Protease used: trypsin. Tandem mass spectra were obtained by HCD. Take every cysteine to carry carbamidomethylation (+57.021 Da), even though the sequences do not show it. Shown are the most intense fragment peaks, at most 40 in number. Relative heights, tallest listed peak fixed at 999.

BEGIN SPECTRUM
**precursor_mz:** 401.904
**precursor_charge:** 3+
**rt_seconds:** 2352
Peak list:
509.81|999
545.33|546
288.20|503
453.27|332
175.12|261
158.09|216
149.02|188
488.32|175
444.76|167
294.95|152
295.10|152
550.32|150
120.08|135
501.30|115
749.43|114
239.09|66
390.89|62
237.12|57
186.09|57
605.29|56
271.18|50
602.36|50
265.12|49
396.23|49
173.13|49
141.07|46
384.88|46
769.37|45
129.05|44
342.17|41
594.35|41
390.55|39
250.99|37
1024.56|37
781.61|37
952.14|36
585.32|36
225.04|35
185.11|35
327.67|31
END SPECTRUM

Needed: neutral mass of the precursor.
Subtract 1.00728 from the m/z and multiply the result by 3: 1202.690 Da.

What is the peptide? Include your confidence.
NAIRFNSLLR
Est. probability: 99%
Not ruled out: none close

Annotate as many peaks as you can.
120.08	Imm-F
158.09	a2
175.12	y1
186.09	b2
271.18	a3
288.20	y2
396.23	precursor-NH3^3
444.76	y7-NH3^2
453.27	y7^2
488.32	y4
501.30	y8-NH3^2
509.81	y8^2
545.33	y9^2
585.32	b5-NH3
602.36	y5
749.43	y6

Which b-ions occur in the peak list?
b2.

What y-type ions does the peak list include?
y1, y2, y4, y5, y6, y7, y8 and y9.

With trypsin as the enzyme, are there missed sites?
1 missed, following R4.